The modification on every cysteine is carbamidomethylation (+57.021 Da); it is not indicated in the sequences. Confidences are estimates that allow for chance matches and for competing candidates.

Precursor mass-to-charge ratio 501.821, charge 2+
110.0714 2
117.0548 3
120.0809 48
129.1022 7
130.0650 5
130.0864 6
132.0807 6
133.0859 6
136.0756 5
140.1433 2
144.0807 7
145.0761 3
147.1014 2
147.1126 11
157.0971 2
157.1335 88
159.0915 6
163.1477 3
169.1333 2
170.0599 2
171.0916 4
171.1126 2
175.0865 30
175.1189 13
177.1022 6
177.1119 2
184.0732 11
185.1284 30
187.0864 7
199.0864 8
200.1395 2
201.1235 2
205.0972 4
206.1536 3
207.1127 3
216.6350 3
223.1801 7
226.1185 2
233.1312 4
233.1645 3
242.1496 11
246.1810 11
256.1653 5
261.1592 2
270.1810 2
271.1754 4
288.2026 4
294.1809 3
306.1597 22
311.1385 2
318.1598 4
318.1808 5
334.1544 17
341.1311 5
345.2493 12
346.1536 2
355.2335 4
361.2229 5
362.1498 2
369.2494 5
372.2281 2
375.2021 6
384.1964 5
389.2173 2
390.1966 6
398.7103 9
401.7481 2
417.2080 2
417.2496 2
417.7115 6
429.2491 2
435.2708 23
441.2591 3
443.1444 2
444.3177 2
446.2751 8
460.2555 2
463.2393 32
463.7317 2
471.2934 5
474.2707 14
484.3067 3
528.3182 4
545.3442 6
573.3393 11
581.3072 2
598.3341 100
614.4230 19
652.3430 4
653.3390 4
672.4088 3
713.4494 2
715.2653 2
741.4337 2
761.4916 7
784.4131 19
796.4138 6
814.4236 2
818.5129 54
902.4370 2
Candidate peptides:
1) ALGFLGVVVK | 0.99
Mods: none
Formula: C49H83N11O11
Theoretical neutral mass: 1001.6274 Da
Intensity explained: 39%
Backbone bonds with an ion: 7 of 9
Protein's organism: Phaffia rhodozyma
Measured neutral mass: 1001.627 Da
Order not fixed by the main ion series: A1-L2, L5-G6
What each peak is:
imm(F) 120.0809
y1-H2O 129.1022
y1-NH3 130.0864
y1 147.1126
a2 157.1335
b2 185.1284
b3 242.1496
y2 246.1810
internal GVV 256.1653
internal LGV 270.1810
internal LGF 318.1808
y3 345.2493
internal GVVV 355.2335
a4 361.2229
internal LGVV 369.2494
internal GFLG 375.2021
b4 389.2173
internal FLGV 417.2496
y4 444.3177
y6 614.4230
y7 761.4916
y8 818.5129

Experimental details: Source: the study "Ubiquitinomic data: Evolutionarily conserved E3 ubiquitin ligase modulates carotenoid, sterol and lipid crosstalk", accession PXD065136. The sample analysed here came from Phaffia rhodozyma. Sample conditions: strain: CBS 6938; material: cells; time: 12 h culture; extract: K-ε-GG ubiquitin remnant peptide enrichment. Protein digestion was performed with trypsin. Precursors were fragmented using HCD; instrument: Q Exactive HF-X.